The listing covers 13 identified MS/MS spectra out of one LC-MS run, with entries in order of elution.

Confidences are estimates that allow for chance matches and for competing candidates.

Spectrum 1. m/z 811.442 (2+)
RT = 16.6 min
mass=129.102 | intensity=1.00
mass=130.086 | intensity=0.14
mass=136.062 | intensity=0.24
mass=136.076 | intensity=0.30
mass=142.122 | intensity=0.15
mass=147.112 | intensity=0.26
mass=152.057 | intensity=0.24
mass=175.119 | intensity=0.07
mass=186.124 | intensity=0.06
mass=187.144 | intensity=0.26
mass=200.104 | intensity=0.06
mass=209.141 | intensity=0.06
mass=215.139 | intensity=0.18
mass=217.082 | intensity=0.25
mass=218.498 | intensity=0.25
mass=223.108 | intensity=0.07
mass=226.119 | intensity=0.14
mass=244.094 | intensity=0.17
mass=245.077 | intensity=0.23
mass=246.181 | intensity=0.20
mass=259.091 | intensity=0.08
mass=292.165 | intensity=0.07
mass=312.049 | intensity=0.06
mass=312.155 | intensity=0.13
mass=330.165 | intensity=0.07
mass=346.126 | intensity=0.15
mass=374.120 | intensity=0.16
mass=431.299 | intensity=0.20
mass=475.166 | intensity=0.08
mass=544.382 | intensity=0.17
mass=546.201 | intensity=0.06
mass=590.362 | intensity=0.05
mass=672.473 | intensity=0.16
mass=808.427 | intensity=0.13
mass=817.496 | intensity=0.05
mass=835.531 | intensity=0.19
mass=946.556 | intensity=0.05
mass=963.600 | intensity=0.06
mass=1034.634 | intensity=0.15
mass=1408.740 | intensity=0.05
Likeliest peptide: ITDEEAQYKLGKVK (99%)
Chemical formula: C72H120N18O24
Monoisotopic mass: 1620.8723 Da
Backbone bonds with an ion: 10 of 13
Observed mass: 1620.869 Da
Annotated peaks:
* 129.102 = y(1)-H2O+
* 136.076 = imm(Y)
* 187.144 = a(2)+
* 147.112 = y(1)+
* 431.299 = y(4)+
* 246.181 = y(2)+
* 835.531 = y(7)+
* 215.139 = b(2)+
* 544.382 = y(5)+
* 374.120 = int DEE
* 672.473 = y(6)+
* 346.126 = int TDE
* 1034.634 = y(9)+
* 130.086 = y(1)-NH3+
* 312.155 = b(3)-H2O+
* 475.166 = int TDEE
* 330.165 = b(3)+
* 963.600 = y(8)+
* 946.556 = y(8)-NH3+

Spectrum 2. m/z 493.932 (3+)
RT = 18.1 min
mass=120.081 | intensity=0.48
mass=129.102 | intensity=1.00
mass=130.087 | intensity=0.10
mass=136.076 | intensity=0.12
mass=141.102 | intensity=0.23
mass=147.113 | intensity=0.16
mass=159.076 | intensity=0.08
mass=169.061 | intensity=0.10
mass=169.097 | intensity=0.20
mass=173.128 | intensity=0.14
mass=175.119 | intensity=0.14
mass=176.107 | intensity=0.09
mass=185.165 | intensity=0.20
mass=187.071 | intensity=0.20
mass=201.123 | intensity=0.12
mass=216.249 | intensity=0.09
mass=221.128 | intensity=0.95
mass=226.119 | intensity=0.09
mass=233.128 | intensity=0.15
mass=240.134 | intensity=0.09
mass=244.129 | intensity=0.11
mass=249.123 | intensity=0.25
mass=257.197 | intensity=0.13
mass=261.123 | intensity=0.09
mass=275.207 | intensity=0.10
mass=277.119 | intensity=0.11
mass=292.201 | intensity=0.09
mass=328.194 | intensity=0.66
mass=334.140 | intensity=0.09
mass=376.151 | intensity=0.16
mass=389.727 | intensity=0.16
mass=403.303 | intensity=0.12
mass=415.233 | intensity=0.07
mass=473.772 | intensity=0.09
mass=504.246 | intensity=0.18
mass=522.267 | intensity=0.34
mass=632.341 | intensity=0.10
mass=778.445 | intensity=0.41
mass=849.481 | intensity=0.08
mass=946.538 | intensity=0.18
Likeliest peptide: TFEGVPAPYDKKK (99%)
Chemical formula: C69H106N16O20
Monoisotopic mass: 1478.7769 Da
Backbone bonds with an ion: 7 of 12
Observed mass: 1478.774 Da
Annotated peaks:
* 129.102 = y(1)-H2O+
* 221.128 = a(2)+
* 120.081 = imm(F)
* 778.445 = y(6)+
* 249.123 = b(2)+
* 946.538 = y(8)+
* 504.246 = int PYDK
* 376.151 = int PYD
* 147.113 = y(1)+
* 389.727 = y(6)++
* 257.197 = y(2)-H2O+
* 136.076 = imm(Y)
* 403.303 = y(3)+
* 632.341 = int PYDKK
* 130.087 = y(1)-NH3+
* 275.207 = y(2)+
* 473.772 = y(8)++
* 334.140 = int FEG
* 849.481 = y(7)+

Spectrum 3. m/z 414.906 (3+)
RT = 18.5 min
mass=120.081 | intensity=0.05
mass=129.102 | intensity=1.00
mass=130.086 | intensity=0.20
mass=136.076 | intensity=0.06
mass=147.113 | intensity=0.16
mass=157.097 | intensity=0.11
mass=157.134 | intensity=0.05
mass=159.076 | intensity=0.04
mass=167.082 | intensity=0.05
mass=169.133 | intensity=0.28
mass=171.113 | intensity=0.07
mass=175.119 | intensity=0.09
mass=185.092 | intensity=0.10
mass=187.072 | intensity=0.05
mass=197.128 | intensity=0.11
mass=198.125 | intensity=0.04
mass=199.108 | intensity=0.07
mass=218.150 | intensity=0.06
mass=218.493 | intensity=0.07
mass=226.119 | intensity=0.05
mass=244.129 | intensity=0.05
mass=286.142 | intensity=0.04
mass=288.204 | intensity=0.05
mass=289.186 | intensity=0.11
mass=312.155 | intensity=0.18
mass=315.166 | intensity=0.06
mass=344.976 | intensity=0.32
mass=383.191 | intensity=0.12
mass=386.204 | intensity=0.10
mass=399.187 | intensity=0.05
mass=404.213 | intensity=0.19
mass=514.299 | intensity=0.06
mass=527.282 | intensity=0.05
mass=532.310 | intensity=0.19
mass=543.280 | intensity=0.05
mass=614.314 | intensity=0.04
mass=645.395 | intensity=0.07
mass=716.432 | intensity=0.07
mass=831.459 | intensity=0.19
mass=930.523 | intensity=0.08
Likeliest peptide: KSPVDAIKDAAK (99%)
Chemical formula: C54H95N15O18
Monoisotopic mass: 1241.6980 Da
Backbone bonds with an ion: 10 of 11
Observed mass: 1241.696 Da
Annotated peaks:
* 129.102 = y(1)-H2O+
* 130.086 = y(1)-NH3+
* 532.310 = y(5)+
* 404.213 = y(4)+
* 831.459 = y(8)+
* 312.155 = int PVD
* 147.113 = y(1)+
* 383.191 = int PVDA
* 157.097 = b(3)++
* 289.186 = y(3)+
* 386.204 = y(4)-H2O+
* 930.523 = y(9)+
* 716.432 = y(7)+
* 199.108 = b(2)-NH3+
* 645.395 = y(6)+
* 218.150 = y(2)+
* 514.299 = y(10)++
* 315.166 = int KDA
* 399.187 = int SPVD
* 527.282 = b(5)+
* 286.142 = int VDA
* 198.125 = b(2)-H2O+

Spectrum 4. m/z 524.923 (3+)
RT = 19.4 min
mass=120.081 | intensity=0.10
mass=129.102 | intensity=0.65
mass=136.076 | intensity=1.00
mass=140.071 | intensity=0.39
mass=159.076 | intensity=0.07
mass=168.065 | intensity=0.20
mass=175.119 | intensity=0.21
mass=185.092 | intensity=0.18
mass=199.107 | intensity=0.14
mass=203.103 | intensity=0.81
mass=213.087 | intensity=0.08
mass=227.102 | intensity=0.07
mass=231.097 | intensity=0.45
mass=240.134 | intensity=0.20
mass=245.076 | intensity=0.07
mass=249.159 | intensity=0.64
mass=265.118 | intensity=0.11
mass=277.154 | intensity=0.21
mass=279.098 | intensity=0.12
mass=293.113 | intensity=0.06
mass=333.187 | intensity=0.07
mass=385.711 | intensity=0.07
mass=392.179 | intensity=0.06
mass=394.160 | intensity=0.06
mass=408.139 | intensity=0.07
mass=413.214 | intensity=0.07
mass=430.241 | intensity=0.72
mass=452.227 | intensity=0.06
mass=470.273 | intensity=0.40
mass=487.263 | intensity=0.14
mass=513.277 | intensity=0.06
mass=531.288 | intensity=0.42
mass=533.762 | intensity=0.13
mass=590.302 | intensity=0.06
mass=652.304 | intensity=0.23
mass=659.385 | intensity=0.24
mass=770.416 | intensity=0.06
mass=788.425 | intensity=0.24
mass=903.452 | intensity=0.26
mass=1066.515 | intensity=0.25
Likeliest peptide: TEYLYDEKTPTGR (99%)
Chemical formula: C69H105N17O25
Monoisotopic mass: 1571.7468 Da
Backbone bonds with an ion: 10 of 12
Observed mass: 1571.747 Da
Annotated peaks:
* 136.076 = imm(Y)
* 203.103 = a(2)+
* 430.241 = y(4)+
* 249.159 = int YL-CO
* 231.097 = b(2)+
* 531.288 = y(5)+
* 903.452 = y(8)+
* 1066.515 = y(9)+
* 659.385 = y(6)+
* 788.425 = y(7)+
* 652.304 = b(5)-H2O+
* 175.119 = y(1)+
* 277.154 = int YL
* 199.107 = int TP
* 533.762 = y(9)++
* 279.098 = int YD
* 265.118 = int EY-CO
* 213.087 = b(2)-H2O+
* 159.076 = int TG
* 333.187 = y(3)+
* 408.139 = int YDE
* 385.711 = y(7)-H2O++
* 413.214 = y(4)-NH3+
* 245.076 = int DE
* 293.113 = int EY
* 590.302 = y(10)++
* 770.416 = y(7)-H2O+
* 392.179 = int LYD
* 394.160 = b(3)+
* 513.277 = y(5)-H2O+
* 452.227 = y(8)++

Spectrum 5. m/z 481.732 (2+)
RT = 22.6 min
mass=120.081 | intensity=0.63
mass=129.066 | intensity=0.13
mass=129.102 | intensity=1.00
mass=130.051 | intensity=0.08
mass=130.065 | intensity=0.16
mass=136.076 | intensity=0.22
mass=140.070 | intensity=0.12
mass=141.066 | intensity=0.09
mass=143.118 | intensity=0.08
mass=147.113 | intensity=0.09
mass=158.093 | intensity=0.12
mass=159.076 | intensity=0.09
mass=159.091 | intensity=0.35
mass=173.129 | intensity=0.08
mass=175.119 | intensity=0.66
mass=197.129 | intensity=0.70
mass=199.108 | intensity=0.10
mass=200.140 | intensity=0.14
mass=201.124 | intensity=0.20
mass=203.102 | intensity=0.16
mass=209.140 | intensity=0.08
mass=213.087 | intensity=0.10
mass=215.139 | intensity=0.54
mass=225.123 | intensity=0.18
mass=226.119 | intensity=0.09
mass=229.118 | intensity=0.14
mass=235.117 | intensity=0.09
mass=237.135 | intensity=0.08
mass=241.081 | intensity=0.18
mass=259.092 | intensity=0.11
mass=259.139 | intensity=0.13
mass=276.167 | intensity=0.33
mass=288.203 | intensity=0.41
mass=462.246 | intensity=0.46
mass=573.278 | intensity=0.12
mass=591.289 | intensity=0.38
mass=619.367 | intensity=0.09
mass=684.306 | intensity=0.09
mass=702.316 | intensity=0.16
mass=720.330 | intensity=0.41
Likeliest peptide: ELEEWTR (99%)
Chemical formula: C42H63N11O15
Monoisotopic mass: 961.4505 Da
Backbone bonds with an ion: 5 of 6
Observed mass: 961.449 Da
Annotated peaks:
* 175.119 = y(1)+
* 215.139 = a(2)+
* 462.246 = y(3)+
* 720.330 = y(5)+
* 591.289 = y(4)+
* 159.091 = imm(W)
* 276.167 = y(2)+
* 241.081 = int EE-H2O
* 225.123 = b(2)-H2O+
* 702.316 = y(5)-H2O+
* 259.139 = y(2)-NH3+
* 158.093 = y(1)-NH3+
* 573.278 = y(4)-H2O+
* 259.092 = int EE

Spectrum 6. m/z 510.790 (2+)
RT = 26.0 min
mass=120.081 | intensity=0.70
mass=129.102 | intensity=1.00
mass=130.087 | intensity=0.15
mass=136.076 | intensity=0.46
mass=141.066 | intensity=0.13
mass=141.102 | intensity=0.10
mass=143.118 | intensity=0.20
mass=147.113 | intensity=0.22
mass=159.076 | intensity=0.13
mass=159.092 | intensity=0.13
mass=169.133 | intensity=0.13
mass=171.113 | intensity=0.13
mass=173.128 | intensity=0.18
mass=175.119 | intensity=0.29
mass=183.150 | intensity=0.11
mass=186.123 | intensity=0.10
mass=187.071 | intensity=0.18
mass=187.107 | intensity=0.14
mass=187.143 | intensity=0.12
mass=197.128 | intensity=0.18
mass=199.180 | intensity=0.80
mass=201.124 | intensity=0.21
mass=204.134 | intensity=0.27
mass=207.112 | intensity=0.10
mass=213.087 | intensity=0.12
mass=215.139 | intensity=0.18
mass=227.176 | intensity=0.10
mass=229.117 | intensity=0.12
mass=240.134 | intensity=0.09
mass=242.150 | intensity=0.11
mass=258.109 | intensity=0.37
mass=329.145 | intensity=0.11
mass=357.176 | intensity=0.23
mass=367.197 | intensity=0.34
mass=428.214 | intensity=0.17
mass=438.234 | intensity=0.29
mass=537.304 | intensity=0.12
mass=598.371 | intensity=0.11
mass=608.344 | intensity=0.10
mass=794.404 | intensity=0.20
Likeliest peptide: LIDAAVAYGK (99%)
Chemical formula: C47H77N11O14
Monoisotopic mass: 1019.5651 Da
Backbone bonds with an ion: 7 of 9
Observed mass: 1019.565 Da
Annotated peaks:
* 129.102 = y(1)-H2O+
* 199.180 = a(2)+
* 136.076 = imm(Y)
* 258.109 = int DAA
* 367.197 = y(3)+
* 438.234 = y(4)+
* 204.134 = y(2)+
* 357.176 = int DAAV
* 147.113 = y(1)+
* 794.404 = y(8)+
* 130.087 = y(1)-NH3+
* 187.107 = y(2)-NH3+
* 537.304 = y(5)+
* 242.150 = int AAV
* 608.344 = y(6)+
* 227.176 = b(2)+
* 186.123 = y(2)-H2O+

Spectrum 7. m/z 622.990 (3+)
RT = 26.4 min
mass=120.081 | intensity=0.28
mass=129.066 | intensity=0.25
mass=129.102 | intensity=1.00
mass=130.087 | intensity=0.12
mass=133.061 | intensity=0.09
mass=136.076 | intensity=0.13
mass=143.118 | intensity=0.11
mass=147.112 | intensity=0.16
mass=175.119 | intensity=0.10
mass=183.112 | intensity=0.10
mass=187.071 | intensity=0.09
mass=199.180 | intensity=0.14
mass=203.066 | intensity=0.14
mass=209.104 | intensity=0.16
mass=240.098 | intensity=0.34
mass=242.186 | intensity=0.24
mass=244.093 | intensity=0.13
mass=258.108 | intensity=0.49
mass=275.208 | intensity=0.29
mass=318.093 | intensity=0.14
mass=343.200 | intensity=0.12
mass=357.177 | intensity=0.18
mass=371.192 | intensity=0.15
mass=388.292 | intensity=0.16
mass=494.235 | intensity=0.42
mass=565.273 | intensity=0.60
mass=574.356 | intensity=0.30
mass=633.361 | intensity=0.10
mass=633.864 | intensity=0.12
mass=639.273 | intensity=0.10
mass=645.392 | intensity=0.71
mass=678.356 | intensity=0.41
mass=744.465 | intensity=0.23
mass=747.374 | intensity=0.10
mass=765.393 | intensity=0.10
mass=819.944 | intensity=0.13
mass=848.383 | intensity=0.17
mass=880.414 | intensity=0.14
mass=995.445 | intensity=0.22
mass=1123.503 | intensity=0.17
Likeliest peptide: [Acetyl]-SQVHALSDDQVAGELKK (99%)
Chemical formula: C79H131N23O29
Monoisotopic mass: 1865.9483 Da
Backbone bonds with an ion: 14 of 16
Observed mass: 1865.948 Da
Annotated peaks:
* 129.102 = y(1)-H2O+
* 645.392 = y(6)+
* 565.273 = b(5)+
* 258.108 = b(2)+
* 494.235 = b(4)+
* 678.356 = b(6)+
* 240.098 = b(2)-H2O+
* 574.356 = y(5)+
* 275.208 = y(2)+
* 129.066 = int AG
* 242.186 = int LK
* 744.465 = y(7)+
* 995.445 = b(9)+
* 357.177 = b(3)+
* 1123.503 = b(10)+
* 388.292 = y(3)+
* 147.112 = y(1)+
* 209.104 = int HA
* 371.192 = int AGEL
* 203.066 = int SD
* 318.093 = int SDD
* 880.414 = b(8)+
* 244.093 = int DQ
* 130.087 = y(1)-NH3+
* 765.393 = b(7)+
* 747.374 = b(7)-H2O+
* 187.071 = int GE

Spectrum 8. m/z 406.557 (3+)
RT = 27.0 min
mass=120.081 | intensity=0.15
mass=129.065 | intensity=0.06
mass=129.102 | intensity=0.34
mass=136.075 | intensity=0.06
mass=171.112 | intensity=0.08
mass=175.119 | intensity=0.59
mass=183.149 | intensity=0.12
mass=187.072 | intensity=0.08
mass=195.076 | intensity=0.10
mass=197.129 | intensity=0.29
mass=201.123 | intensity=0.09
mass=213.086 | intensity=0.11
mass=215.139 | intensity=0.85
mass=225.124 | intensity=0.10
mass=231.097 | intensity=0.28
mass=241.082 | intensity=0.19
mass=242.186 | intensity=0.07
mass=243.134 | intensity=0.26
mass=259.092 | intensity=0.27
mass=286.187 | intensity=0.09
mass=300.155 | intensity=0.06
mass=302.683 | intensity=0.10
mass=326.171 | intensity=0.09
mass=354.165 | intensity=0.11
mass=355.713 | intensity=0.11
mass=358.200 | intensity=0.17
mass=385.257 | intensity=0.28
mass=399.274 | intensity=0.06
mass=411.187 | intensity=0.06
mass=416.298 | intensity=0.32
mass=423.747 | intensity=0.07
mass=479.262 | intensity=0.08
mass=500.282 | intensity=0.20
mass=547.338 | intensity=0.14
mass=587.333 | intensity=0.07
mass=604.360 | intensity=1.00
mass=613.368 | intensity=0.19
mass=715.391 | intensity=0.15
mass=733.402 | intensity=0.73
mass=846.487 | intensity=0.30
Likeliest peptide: IEELEGMLKR (99%)
Chemical formula: C52H92N14O17S
Monoisotopic mass: 1216.6486 Da
Backbone bonds with an ion: 7 of 9
Observed mass: 1216.649 Da
Annotated peaks:
* 604.360 = y(5)+
* 215.139 = a(2)+
* 733.402 = y(6)+
* 175.119 = y(1)+
* 416.298 = y(3)+
* 846.487 = y(7)+
* 231.097 = int EE-CO
* 259.092 = int EE
* 243.134 = b(2)+
* 241.082 = int EE-H2O
* 358.200 = y(6)-H2O++
* 715.391 = y(6)-H2O+
* 547.338 = y(4)+
* 354.165 = b(3)-H2O+
* 225.124 = b(2)-H2O+
* 302.683 = y(5)++
* 286.187 = y(2)-NH3+
* 479.262 = y(8)-H2O++
* 187.072 = int EG
* 423.747 = y(7)++
* 587.333 = y(5)-NH3+
* 242.186 = int LK
* 300.155 = int LEG
* 399.274 = y(3)-NH3+

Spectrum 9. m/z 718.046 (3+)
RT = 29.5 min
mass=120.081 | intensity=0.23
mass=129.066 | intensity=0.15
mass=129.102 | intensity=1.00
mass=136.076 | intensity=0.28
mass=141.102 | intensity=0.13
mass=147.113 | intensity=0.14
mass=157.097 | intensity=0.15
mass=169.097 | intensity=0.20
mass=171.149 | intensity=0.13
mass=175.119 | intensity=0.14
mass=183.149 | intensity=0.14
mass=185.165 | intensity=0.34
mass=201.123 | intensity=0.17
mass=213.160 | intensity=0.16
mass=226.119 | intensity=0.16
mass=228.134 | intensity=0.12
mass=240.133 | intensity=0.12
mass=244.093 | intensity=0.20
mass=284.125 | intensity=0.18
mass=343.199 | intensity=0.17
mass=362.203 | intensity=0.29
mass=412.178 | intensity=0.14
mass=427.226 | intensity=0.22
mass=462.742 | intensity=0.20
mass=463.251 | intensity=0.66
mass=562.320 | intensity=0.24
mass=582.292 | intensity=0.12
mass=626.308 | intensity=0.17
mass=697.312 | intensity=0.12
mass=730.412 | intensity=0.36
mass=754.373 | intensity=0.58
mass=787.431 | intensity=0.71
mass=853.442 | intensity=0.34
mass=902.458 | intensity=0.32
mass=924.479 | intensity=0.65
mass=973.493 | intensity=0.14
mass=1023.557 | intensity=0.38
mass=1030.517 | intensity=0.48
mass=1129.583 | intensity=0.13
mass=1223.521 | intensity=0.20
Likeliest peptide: KVDPADQVAVVGADGPAVTSGAK (99%)
Chemical formula: C92H154N26O33
Monoisotopic mass: 2151.1172 Da
Backbone bonds with an ion: 15 of 22
Observed mass: 2151.116 Da
Annotated peaks:
* 129.102 = y(1)-H2O+
* 787.431 = y(9)+
* 463.251 = y(5)+
* 924.479 = b(9)+
* 754.373 = b(7)+
* 1030.517 = y(12)+
* 730.412 = y(8)+
* 853.442 = b(8)+
* 902.458 = y(10)+
* 362.203 = y(4)+
* 562.320 = y(6)+
* 427.226 = b(8)++
* 169.097 = int PA
* 244.093 = int DQ
* 462.742 = b(9)++
* 284.125 = int DPA
* 626.308 = b(6)+
* 201.123 = y(2)-NH3+
* 343.199 = b(3)+
* 226.119 = int GPA
* 157.097 = int VG
* 129.066 = int GA
* 147.113 = y(1)+
* 973.493 = y(11)+
* 141.102 = int PA-CO
* 1129.583 = y(13)+
* 582.292 = int PADQVA
* 228.134 = int QV

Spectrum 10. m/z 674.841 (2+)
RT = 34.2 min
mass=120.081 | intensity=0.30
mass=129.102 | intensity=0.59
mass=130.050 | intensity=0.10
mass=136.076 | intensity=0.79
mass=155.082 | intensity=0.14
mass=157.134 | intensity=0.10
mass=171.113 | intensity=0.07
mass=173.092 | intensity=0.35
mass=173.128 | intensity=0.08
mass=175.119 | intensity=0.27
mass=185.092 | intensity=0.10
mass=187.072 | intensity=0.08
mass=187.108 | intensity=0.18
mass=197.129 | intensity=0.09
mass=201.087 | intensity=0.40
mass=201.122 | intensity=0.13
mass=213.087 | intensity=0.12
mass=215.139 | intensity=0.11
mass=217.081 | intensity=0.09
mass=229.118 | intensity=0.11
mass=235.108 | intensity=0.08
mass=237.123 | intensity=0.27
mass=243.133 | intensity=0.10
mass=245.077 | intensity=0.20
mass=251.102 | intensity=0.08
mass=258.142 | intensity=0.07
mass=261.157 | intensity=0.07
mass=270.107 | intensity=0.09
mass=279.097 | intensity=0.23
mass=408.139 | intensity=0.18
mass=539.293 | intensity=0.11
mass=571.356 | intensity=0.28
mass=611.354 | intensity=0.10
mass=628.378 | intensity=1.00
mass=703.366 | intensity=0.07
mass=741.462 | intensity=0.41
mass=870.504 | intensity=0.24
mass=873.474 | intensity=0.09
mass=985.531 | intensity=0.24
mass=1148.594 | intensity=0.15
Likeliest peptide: AEYDEIGPSIVR (99%)
Chemical formula: C59H93N15O21
Monoisotopic mass: 1347.6670 Da
Backbone bonds with an ion: 7 of 11
Observed mass: 1347.667 Da
Annotated peaks:
* 628.378 = y(6)+
* 136.076 = imm(Y)
* 741.462 = y(7)+
* 201.087 = b(2)+
* 173.092 = a(2)+
* 571.356 = y(5)+
* 175.119 = y(1)+
* 985.531 = y(9)+
* 870.504 = y(8)+
* 279.097 = int YD
* 245.077 = int DE
* 408.139 = int EYD
* 1148.594 = y(10)+
* 155.082 = int GP
* 201.122 = int SI
* 215.139 = int EI-CO
* 185.092 = int PS
* 243.133 = int EI
* 611.354 = y(6)-NH3+
* 217.081 = int DE-CO
* 251.102 = int YD-CO
* 173.128 = int SI-CO
* 171.113 = int IG

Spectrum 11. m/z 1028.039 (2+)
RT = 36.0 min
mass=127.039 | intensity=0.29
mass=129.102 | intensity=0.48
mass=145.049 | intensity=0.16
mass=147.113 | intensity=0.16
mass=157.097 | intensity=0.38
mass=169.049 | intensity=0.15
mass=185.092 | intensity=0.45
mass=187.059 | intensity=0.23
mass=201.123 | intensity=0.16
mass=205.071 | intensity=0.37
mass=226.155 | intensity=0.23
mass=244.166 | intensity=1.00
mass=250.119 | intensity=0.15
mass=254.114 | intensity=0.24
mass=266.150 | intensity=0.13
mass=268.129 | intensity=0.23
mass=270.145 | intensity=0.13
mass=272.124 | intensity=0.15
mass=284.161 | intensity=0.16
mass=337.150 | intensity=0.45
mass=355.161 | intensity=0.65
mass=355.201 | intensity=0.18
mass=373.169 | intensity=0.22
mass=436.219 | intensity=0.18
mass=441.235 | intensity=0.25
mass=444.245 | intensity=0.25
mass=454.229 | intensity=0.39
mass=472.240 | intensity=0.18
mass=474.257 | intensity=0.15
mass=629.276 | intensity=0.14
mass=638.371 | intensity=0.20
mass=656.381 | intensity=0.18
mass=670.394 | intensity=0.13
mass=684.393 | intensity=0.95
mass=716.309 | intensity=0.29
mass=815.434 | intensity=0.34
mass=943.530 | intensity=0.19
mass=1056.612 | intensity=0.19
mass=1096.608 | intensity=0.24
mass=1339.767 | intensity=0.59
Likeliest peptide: SPSTVEDPSVLKMPLTEPK (99%)
Chemical formula: C90H151N21O31S
Monoisotopic mass: 2054.0606 Da
Backbone bonds with an ion: 12 of 18
Observed mass: 2054.063 Da
Annotated peaks:
* 244.166 = y(2)+
* 684.393 = y(6)+
* 355.161 = b(4)-H2O+
* 1339.767 = y(12)+
* 129.102 = y(1)-H2O+
* 185.092 = b(2)+
* 454.229 = b(5)-H2O+
* 157.097 = a(2)+
* 815.434 = y(7)+
* 716.309 = b(7)+
* 441.235 = int PLTE
* 444.245 = a(5)+
* 254.114 = b(3)-H2O+
* 226.155 = y(2)-H2O+
* 373.169 = b(4)+
* 943.530 = y(8)+
* 1056.612 = y(9)+
* 355.201 = y(3)-H2O+
* 656.381 = int PSVLKM
* 472.240 = b(5)+
* 147.113 = y(1)+
* 201.123 = int TV
* 284.161 = int PSV
* 474.257 = y(4)+
* 272.124 = b(3)+
* 629.276 = int PSTVED
* 266.150 = int PSV-H2O

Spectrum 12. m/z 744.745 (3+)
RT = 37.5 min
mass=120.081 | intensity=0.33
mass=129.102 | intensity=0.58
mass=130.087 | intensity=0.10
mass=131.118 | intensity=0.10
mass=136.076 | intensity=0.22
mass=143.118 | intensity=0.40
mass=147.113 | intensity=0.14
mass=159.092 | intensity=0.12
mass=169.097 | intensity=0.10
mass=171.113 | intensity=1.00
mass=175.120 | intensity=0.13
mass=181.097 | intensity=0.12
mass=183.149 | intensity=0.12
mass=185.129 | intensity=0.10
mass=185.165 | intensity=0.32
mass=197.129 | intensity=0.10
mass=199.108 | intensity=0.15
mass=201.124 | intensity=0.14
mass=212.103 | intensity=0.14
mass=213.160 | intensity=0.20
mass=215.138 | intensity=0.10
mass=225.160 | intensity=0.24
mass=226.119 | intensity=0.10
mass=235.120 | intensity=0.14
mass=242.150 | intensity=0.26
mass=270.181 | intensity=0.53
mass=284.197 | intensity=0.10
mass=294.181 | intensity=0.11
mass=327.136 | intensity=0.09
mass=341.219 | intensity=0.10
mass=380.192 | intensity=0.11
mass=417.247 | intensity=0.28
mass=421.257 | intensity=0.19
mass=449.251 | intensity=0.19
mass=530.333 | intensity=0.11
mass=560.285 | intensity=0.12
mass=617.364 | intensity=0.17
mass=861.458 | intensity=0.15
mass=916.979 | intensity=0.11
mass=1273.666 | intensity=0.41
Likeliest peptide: VAVLQPTLHPTSEELSIGNVK (90%)
Chemical formula: C99H166N26O32
Monoisotopic mass: 2231.2161 Da
Backbone bonds with an ion: 8 of 20
Observed mass: 2231.213 Da
Annotated peaks:
* 171.113 = b(2)+
* 129.102 = y(1)-H2O+
* 270.181 = b(3)+
* 1273.666 = y(12)+
* 143.118 = a(2)+
* 185.165 = int VL-CO
* 417.247 = y(4)+
* 242.150 = int LQ
* 213.160 = int VL
* 449.251 = int PTLH
* 617.364 = y(6)+
* 199.108 = int PT
* 861.458 = y(16)++
* 147.113 = y(1)+
* 235.120 = int HP
* 201.124 = int LS
* 181.097 = int PT-H2O
* 916.979 = y(17)-NH3++
* 530.333 = y(5)+
* 226.119 = int QP
* 284.197 = int AVL
* 215.138 = int TL
* 341.219 = int VLQ
* 130.087 = y(1)-NH3+
* 197.129 = int TL-H2O

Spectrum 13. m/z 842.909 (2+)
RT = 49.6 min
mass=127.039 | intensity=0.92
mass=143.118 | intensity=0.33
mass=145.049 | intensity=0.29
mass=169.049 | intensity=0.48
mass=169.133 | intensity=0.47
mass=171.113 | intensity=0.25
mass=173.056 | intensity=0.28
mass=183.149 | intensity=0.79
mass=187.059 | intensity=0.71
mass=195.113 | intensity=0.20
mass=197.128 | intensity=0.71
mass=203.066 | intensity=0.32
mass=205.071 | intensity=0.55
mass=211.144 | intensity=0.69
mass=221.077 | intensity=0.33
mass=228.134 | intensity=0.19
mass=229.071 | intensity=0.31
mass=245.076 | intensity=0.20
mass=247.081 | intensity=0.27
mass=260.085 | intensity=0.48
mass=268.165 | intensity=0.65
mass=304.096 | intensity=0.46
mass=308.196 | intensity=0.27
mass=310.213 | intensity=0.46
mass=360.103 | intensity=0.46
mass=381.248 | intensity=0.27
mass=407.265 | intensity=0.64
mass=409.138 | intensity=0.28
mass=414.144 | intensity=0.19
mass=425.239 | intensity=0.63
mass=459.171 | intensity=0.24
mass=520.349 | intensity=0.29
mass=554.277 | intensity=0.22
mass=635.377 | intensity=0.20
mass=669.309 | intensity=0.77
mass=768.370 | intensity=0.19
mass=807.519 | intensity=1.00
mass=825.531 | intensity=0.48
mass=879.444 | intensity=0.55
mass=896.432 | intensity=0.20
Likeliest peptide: AVPLPVIDEDVQMGDS (90%)
Chemical formula: C72H117N17O27S
Monoisotopic mass: 1683.8026 Da
Backbone bonds with an ion: 5 of 15
Observed mass: 1683.803 Da
Annotated peaks:
* 268.165 = b(3)+
* 260.085 = y(3)-H2O+
* 143.118 = a(2)+
* 221.077 = y(2)+
* 203.066 = y(2)-H2O+
* 409.138 = y(4)+
* 381.248 = b(4)+
* 171.113 = b(2)+

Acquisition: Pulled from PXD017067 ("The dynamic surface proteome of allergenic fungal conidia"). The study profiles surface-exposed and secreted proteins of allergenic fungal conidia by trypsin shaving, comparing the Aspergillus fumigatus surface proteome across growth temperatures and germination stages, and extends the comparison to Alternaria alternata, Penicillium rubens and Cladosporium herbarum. Experimental condition: organism: Alternaria alternata; material: resting conidia. The digest was prepared with trypsin. The instrument was Q Exactive.